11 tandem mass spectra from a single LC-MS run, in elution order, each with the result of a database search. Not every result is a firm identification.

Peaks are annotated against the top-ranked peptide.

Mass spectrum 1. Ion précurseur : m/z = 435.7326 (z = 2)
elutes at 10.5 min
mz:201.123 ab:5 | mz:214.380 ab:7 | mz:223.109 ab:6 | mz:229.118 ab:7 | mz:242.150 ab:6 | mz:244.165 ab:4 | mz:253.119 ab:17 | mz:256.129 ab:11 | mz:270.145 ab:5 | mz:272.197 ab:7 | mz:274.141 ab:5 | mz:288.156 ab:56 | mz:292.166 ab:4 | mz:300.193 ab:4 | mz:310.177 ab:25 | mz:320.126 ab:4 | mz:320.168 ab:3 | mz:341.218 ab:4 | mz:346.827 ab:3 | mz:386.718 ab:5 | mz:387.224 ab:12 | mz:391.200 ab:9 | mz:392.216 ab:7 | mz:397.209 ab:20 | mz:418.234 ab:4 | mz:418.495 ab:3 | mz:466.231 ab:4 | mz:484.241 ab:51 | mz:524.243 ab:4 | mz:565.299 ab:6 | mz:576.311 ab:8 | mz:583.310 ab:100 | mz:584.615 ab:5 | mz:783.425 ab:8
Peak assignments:
| m/z | ion |
|---|---|
| 310.177 | y(2) +YK |
| 397.209 | y(3) +S |
| 484.241 | y(4) +S |
| 583.310 | y(5) +V |
| 783.425 | y(6) +K[+72.0211] |
| 392.216 | y(6)++ |
| 288.156 | b(2) +SK[+72.0211] |
| 387.224 | b(3) +V |
| 292.166 | y(2)-H2O |
| 466.231 | y(4)-H2O |
| 565.299 | y(5)-H2O |
| 270.145 | b(2)-H2O |
| 229.118 | b(4)-NH3++ |
| 256.129 | int(VSS-H2O) |
| 272.197 | int(K[+72.0211]V-CO) |
| 274.141 | int(VSS) |
| 300.193 | int(K[+72.0211]V) |
Putative peptide: SK[+72.0211]VSSYK
Confidence: 0.75
Other possibilities: other (0.25)
Precursor neutral mass: 869.451 Da

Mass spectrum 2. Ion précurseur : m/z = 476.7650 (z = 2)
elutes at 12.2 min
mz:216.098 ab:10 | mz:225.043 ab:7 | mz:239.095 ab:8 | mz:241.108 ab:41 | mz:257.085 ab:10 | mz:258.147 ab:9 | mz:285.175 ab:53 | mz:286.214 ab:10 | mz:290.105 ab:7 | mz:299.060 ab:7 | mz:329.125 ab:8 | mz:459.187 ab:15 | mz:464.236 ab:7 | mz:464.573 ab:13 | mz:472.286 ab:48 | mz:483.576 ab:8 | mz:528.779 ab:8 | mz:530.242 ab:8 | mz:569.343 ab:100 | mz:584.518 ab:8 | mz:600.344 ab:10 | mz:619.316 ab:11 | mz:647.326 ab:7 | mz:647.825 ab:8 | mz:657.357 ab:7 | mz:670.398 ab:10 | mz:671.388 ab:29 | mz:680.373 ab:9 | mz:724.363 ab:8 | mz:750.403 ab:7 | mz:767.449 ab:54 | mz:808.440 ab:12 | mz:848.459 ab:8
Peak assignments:
| m/z | ion |
|---|---|
| 472.286 | y(3) +PK[+72.0211]R |
| 569.343 | y(4) +P |
| 285.175 | y(4)++ |
| 670.398 | y(5) +T |
| 767.449 | y(6) +P |
| 750.403 | y(6)-NH3 |
Putative peptide: NAPTPPK[+72.0211]R
Confidence: 0.90
PTMs: lactylation on K7
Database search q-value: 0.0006
Precursor neutral mass: 951.515 Da

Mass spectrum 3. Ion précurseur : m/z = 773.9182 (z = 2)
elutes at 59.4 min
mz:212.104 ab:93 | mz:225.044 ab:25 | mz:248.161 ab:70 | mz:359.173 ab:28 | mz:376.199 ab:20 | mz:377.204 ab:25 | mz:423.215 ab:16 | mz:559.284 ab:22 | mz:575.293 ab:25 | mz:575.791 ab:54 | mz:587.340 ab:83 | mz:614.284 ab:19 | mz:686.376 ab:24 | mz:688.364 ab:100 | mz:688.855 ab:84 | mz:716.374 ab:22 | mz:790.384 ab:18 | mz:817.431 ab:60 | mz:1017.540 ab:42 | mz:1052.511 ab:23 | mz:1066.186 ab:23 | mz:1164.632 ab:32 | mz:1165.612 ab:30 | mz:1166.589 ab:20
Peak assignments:
| m/z | ion |
|---|---|
| 248.161 | y(2) +TK |
| 377.204 | y(3) +E |
| 587.340 | y(5) +PI |
| 716.374 | y(6) +E |
| 817.431 | y(7) +T |
| 1017.540 | y(8) +K[+72.0211] |
| 1164.632 | y(9) +F |
| 688.364 | y(11)++ +PN |
| 212.104 | int(PN) |
| 359.173 | int(PNF) |
| 559.284 | int(PNFK[+72.0211]) |
Putative peptide: VAPNFK[+72.0211]TEPIETK selected as M+1
Confidence: 0.90
PTMs: lactylation on K6
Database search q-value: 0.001
Precursor neutral mass: 1545.822 Da (M+1 peak)

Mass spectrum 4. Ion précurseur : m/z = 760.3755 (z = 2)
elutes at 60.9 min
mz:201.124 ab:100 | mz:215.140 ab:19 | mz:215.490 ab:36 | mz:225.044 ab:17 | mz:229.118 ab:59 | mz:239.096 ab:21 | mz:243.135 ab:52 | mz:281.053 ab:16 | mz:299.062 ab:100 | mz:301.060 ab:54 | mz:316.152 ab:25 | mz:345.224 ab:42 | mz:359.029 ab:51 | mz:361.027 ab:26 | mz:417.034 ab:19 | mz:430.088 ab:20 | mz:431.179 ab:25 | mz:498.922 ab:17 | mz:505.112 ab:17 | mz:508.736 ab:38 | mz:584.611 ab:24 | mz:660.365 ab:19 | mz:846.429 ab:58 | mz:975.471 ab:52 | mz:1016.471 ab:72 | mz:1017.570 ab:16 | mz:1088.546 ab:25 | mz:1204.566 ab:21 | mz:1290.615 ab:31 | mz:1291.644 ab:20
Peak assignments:
| m/z | ion |
|---|---|
| 345.224 | y(3) +GIR |
| 660.365 | y(5) +K[+72.0211]D |
| 846.429 | y(7) +GE |
| 975.471 | y(8) +E |
| 1088.546 | y(9) +I |
| 1290.615 | y(11) +SD |
| 229.118 | b(2) +DI |
| 316.152 | b(3) +S |
| 431.179 | b(4) +D |
| 201.124 | a(2) |
| 215.140 | int(IE-CO) |
| 243.135 | int(IE) |
Putative peptide: DISDIEGEK[+72.0211]DGIR selected as M+1
Confidence: 0.90
PTMs: lactylation on K9
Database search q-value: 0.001
Precursor neutral mass: 1518.736 Da (M+1 peak)

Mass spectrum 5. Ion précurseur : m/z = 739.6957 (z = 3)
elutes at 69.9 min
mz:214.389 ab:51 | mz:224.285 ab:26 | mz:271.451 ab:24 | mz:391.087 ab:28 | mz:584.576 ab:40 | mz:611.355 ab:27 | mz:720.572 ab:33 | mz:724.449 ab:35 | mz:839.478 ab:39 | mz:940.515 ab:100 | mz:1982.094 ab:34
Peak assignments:
| m/z | ion |
|---|---|
| 611.355 | y(5) |
| 724.449 | y(6) +I |
| 839.478 | y(7) +D |
| 940.515 | y(8) +T |
Putative peptide: K[+72.0211]PTDGASSSNC[+57.0215]VTDISHLVR selected as M+1
Confidence: 0.40
Other possibilities: other (0.60)
Precursor neutral mass: 2216.065 Da (M+1 peak)

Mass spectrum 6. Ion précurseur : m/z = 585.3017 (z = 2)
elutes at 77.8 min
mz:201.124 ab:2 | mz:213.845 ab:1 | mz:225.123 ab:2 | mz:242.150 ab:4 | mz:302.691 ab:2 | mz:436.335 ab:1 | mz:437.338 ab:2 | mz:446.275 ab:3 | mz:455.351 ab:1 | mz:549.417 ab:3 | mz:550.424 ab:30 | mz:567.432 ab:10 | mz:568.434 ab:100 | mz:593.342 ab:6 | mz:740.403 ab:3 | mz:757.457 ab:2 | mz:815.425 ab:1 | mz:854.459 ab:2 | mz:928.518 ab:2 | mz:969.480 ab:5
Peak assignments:
| m/z | ion |
|---|---|
| 446.275 | y(3) +AK[+72.0211]R |
| 593.342 | y(4) +F |
| 740.403 | y(5) +F |
| 854.459 | y(6) +N |
| 969.480 | y(7) +D |
| 201.124 | b(2) +SL |
Putative peptide: SLDNFFAK[+72.0211]R
Confidence: 0.40
Other possibilities: other (0.60)
Precursor neutral mass: 1168.589 Da

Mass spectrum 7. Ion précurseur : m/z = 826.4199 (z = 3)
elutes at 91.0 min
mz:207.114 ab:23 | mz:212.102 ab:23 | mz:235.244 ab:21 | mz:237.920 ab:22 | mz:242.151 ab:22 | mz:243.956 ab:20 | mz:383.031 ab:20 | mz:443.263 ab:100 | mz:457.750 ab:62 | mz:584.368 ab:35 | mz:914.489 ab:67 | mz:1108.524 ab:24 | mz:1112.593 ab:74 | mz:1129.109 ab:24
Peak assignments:
| m/z | ion |
|---|---|
| 443.263 | y(4) |
| 914.489 | y(9) |
| 457.750 | y(9)++ |
| 1112.593 | y(11) +PT |
| 207.114 | a(2) |
Putative peptide: SFDAN[+0.9840]GASTLSK[+72.0211]LPTPTSSVPAQK
Confidence: 0.40
Other possibilities: other (0.60)
Precursor neutral mass: 2476.238 Da

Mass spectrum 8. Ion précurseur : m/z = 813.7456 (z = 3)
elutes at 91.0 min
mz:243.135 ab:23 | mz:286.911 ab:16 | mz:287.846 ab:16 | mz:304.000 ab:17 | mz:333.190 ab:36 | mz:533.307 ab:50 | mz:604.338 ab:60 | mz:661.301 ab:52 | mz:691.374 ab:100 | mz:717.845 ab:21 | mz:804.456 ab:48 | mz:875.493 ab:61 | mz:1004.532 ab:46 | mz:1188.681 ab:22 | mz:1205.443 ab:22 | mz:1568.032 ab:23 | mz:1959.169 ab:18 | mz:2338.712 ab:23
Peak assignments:
| m/z | ion |
|---|---|
| 333.190 | y(3) +GTR |
| 533.307 | y(5) +SL |
| 604.338 | y(6) +A |
| 691.374 | y(7) +S |
| 804.456 | y(8) +L |
| 875.493 | y(9) +A |
| 1004.532 | y(10) +E |
| 1188.681 | y(12) +AL |
| 661.301 | b(11)++ |
| 717.845 | b(12)++ +L |
| 243.135 | int(LE) |
Putative peptide: KVEK[+72.0211]DTM[+15.9949]SDQALEALSASLGTR selected as M+1
Confidence: 0.20
Other possibilities: K[+72.0211]VEKDTM[+15.9949]SDQALEALSASLGTR selected as M+1 (0.20); other (0.60)
Precursor neutral mass: 2438.215 Da (M+1 peak)

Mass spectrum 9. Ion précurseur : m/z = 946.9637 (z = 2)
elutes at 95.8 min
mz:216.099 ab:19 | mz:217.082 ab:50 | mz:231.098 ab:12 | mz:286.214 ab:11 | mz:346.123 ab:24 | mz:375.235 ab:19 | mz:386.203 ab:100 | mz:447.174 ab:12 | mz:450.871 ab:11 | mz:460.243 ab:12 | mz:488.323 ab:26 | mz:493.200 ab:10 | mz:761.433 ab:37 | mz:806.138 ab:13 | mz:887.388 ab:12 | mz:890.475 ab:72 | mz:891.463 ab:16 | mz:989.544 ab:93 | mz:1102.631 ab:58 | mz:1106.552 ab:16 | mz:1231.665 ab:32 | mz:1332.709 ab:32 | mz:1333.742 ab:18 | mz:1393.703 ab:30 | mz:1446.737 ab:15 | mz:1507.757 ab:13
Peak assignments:
| m/z | ion |
|---|---|
| 375.235 | y(2) +K[+72.0211]R |
| 488.323 | y(3) +L |
| 761.433 | y(5) +C[+57.0215]I |
| 890.475 | y(6) +E |
| 989.544 | y(7) +V |
| 1102.631 | y(8) +I |
| 1231.665 | y(9) +E |
| 1332.709 | y(10) +T |
| 1446.737 | y(11) +N |
| 217.082 | b(2) +SE |
| 346.123 | b(3) +E |
| 447.174 | b(4) +T |
| 216.099 | int(TN) |
| 231.098 | int(ET) |
Putative peptide: SEETNTEIVEC[+57.0215]ILK[+72.0211]R
Confidence: 0.75
Other possibilities: other (0.25)
Precursor neutral mass: 1891.913 Da

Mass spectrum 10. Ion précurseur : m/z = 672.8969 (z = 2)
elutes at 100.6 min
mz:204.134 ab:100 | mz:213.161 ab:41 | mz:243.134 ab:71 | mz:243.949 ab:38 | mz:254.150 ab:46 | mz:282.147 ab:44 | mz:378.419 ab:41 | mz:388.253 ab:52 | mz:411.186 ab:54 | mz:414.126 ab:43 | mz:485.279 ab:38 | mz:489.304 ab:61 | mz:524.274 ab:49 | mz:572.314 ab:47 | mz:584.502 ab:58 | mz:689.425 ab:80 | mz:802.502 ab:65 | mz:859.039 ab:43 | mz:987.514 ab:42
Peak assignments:
| m/z | ion |
|---|---|
| 204.134 | y(2) +GK |
| 388.253 | y(4) +AI |
| 489.304 | y(5) +T |
| 689.425 | y(6) +K[+72.0211] |
| 802.502 | y(7) +L |
| 282.147 | b(3)-H2O |
| 411.186 | b(4)-H2O |
| 524.274 | b(5)-H2O |
| 243.134 | int(LE) |
Putative peptide: EGLELLK[+72.0211]TAIGK selected as M+1
Confidence: 0.40
Other possibilities: other (0.60)
Precursor neutral mass: 1343.779 Da (M+1 peak)

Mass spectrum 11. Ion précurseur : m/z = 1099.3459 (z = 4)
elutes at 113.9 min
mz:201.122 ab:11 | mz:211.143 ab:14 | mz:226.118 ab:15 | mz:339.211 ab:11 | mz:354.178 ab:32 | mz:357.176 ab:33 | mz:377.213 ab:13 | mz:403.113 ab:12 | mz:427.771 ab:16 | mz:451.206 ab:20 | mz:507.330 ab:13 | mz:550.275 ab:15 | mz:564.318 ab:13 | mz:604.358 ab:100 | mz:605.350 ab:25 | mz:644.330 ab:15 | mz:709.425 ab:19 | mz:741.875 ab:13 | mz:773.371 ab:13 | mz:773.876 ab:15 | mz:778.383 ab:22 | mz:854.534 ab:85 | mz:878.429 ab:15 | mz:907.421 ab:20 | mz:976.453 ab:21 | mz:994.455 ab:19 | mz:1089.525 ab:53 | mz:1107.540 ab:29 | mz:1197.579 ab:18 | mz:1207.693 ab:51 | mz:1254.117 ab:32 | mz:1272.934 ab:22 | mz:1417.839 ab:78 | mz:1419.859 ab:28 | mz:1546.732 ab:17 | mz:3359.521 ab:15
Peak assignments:
| m/z | ion |
|---|---|
| 854.534 | y(7) |
| 427.771 | y(7)++ |
| 1207.693 | y(11) |
| 604.358 | y(11)++ |
| 1417.839 | y(13) +PL |
| 709.425 | y(13)++ |
| 451.206 | b(4) |
| 550.275 | b(5) +V |
| 778.383 | b(7) +EV |
| 907.421 | b(8) +E |
| 994.455 | b(9) +S |
| 1107.540 | b(10) +I |
| 1197.579 | b(22)++ |
| 1254.117 | b(23)++ +L |
| 976.453 | b(9)-H2O |
| 1089.525 | b(10)-H2O |
| 878.429 | b(16)-H2O++ |
| 201.122 | int(SI) |
| 211.143 | int(IP) |
| 226.118 | int(QP) |
| 354.178 | int(PGAQ) |
| 357.176 | int(IQD) |
| 564.318 | int(PLPGAQ) |
Putative peptide: NAQHVEVESIPLPDM[+15.9949]PHAPSN[+0.9840]ILIQDIPLPGAQPPSILK[+72.0211]K selected as M+1
Confidence: 0.25
Other possibilities: NAQHVEVESIPLPDM[+15.9949]PHAPSNILIQDIPLPGAQPPSILK[+72.0211]K selected as M+2 (0.10); other (0.65)
Precursor neutral mass: 4393.354 Da (M+1 peak)

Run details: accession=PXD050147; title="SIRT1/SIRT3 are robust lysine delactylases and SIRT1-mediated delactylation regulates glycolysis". The biological material was derived from Homo sapiens. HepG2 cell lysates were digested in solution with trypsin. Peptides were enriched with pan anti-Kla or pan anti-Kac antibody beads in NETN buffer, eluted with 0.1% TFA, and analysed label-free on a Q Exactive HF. Recorded for this sample: strain: HepG2; material: cells; health: hepatoblastoma; genotype: SIRT1 knockout; extract: lysine lactylation peptide enrichment (pan anti-Kla). The protease used was trypsin. How were the spectra acquired? On Q Exactive HF, using HCD.